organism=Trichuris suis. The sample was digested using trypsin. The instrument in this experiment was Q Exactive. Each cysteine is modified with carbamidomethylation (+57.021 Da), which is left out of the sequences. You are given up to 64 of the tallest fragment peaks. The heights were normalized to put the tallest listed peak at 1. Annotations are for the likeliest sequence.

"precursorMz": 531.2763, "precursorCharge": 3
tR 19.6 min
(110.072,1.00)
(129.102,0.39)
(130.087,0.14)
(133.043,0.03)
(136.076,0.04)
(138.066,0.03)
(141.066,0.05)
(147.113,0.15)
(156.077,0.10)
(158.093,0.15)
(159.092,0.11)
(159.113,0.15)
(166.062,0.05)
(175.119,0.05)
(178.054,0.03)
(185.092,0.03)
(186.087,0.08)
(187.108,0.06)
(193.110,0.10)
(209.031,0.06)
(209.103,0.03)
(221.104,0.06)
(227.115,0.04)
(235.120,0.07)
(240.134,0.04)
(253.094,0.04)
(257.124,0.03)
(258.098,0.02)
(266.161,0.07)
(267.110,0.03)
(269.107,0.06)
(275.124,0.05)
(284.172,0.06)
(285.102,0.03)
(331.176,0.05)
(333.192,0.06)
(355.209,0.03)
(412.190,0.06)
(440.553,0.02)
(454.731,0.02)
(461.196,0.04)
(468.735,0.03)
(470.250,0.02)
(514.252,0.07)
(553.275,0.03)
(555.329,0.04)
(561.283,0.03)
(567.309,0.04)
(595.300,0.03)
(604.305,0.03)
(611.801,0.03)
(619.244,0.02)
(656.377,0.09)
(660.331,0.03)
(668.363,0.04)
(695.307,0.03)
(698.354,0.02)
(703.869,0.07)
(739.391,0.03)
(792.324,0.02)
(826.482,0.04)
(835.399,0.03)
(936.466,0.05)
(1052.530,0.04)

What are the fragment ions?
147.113 (y1), 284.172 (y2), 355.209 (y3), 555.329 (y5), 656.377 (y6), 826.482 (y8), 604.305 (y11 2+), 668.363 (y12 2+), 703.869 (y13 2+), 739.391 (y14 2+), 186.087 (b2), 257.124 (b3), 193.110 (b4 2+), 514.252 (b5), 412.190 (b8 2+), 936.466 (b9), 468.735 (b9 2+), 129.102 (y1-H2O), 130.087 (y1-NH3), 266.161 (y2-H2O), 595.300 (y11-H2O 2+), 158.093 (a2), 209.103 (AH internal), 253.094 (DH internal), 110.072 (imm H)

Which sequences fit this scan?
NAAKEDHGITSIAHK
Confidence in the match: firm, 99%
Next best: nothing close

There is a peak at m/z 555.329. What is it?
What appears at m/z 555.329 is y5, namely the last 5 residues (SIAHK), charge 1+.

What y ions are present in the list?
y1, y2, y3, y5, y6, y8, y11, y12, y13 and y14.

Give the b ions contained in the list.
b2, b3, b4, b5, b8 and b9.

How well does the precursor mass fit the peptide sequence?
Calculated m/z: 531.2777; error: -2.7 ppm.